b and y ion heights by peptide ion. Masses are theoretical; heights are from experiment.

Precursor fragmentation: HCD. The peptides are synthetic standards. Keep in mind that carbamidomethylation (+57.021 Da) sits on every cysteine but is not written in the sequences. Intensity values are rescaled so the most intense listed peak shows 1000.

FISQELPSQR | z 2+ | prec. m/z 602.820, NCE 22
- 175.119   50 <y1>
- 261.160   420 <b2>
- 348.192   90 <b3>
- 390.210   50 <y3>
- 429.227   30 <y7^2>
- 472.743   340 <y8^2>
- 476.250   40 <b4>
- 487.262   840 <y4>
- 529.285   50 <y9^2>
- 600.346   330 <y5>
- 605.293   180 <b5>
- 718.377   190 <b6>
- 729.389   300 <y6>
- 857.448   120 <y7>
- 944.480   1000 <y8>

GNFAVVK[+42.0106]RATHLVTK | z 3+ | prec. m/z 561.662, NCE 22
- 147.113   20 <y1>
- 172.072   260 <b2>
- 248.160   10 <y2>
- 319.140   200 <b3>
- 390.177   100 <b4>
- 463.283   60 <y8^2>
- 489.246   40 <b5>
- 548.335   90 <y9^2>
- 597.372   30 <y5>
- 597.870   440 <y10^2>
- 647.404   810 <y11^2>
- 682.922   1000 <y12^2>
- 718.412   30 <b13^2>
- 756.456   650 <y13^2>
- 768.936   30 <b14^2>

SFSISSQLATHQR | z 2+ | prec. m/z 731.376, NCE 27
- 175.119   90 <y1>
- 235.108   230 <b2>
- 303.178   200 <y2>
- 322.140   350 <b3>
- 435.224   60 <b4>
- 440.236   210 <y3>
- 470.752   40 <y8^2>
- 514.268   240 <y9^2>
- 541.284   310 <y4>
- 570.810   210 <y10^2>
- 612.321   400 <y5>
- 614.326   670 <y11^2>
- 687.860   80 <y12^2>
- 725.405   350 <y6>
- 737.346   50 <b7>
- 850.430   70 <b8>
- 853.464   190 <y7>
- 921.468   40 <b9>
- 940.496   360 <y8>
- 1027.528   1000 <y9>
- 1140.612   130 <y10>
- 1159.574   60 <b11>
- 1227.644   220 <y11>
- 1287.633   50 <b12>

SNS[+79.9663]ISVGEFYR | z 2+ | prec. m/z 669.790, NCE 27
- 175.119   60 <y1>
- 202.082   160 <b2>
- 338.182   60 <y2>
- 369.081   80 <b3>
- 485.251   100 <y3>
- 569.197   20 <b5>
- 614.293   70 <y4>
- 671.315   670 <y5>
- 770.383   270 <y6>
- 857.415   1000 <y7>
- 970.499   120 <y8>
- 1137.498   80 <y9>

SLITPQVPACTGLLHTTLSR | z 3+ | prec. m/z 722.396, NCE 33
- 175.119   50 <y1>
- 201.123   440 <b2>
- 262.151   40 <y2>
- 314.207   210 <b3>
- 357.698   40 <y6^2>
- 375.235   20 <y3>
- 414.240   10 <y7^2>
- 415.255   190 <b4>
- 476.283   60 <y4>
- 577.330   140 <y5>
- 629.832   100 <y11^2>
- 665.351   90 <y12^2>
- 713.877   1000 <y13^2>
- 714.389   890 <y6>
- 763.411   260 <y14^2>
- 827.473   170 <y7>
- 875.967   230 <y16^2>
- 926.491   50 <y17^2>
- 940.557   30 <y8>
- 997.579   130 <y9>
- 1098.627   130 <y10>
- 1258.657   60 <y11>
- 1329.694   60 <y12>
- 1426.747   670 <y13>
- 1525.816   50 <y14>

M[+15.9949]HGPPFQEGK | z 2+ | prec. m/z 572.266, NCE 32
- 147.113   80 <y1>
- 204.134   290 <y2>
- 268.618   20 <b5^2>
- 285.102   580 <b2>
- 333.177   130 <y3>
- 342.123   260 <b3>
- 401.708   20 <y7^2>
- 406.181   20 <b7^2>
- 439.176   20 <b4>
- 461.235   80 <y4>
- 498.749   250 <y9^2>
- 608.304   40 <y5>
- 683.297   70 <b6>
- 705.357   180 <y6>
- 802.409   640 <y7>
- 811.356   80 <b7>
- 859.431   1000 <y8>
- 940.398   70 <b8>
- 996.490   60 <y9>

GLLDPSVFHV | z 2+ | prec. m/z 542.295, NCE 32
- 118.086   40 <y1>
- 171.113   770 <b2>
- 255.145   800 <y2>
- 284.197   260 <b3>
- 343.187   430 <y6^2>
- 402.214   440 <y3>
- 501.282   110 <y4>
- 588.314   180 <y5>
- 685.367   1000 <y6>
- 800.394   260 <y7>
- 913.478   70 <y8>

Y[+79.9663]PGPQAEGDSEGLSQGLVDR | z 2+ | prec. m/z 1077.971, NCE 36
- 175.119   690 <y1>
- 290.146   80 <y2>
- 341.090   240 <b2>
- 389.214   210 <y3>
- 398.111   220 <b3>
- 502.298   60 <y4>
- 559.320   400 <y5>
- 623.223   90 <b5>
- 687.378   100 <y6>
- 694.260   240 <b6>
- 774.410   540 <y7>
- 823.302   100 <b7>
- 879.419   220 <y17^2>
- 887.495   120 <y8>
- 944.516   720 <y9>
- 956.456   240 <y19^2>
- 1073.559   250 <y10>
- 1160.591   1000 <y11>
- 1275.618   200 <y12>
- 1332.639   990 <y13>
- 1461.682   560 <y14>
- 1532.719   620 <y15>
- 1814.852   80 <y18>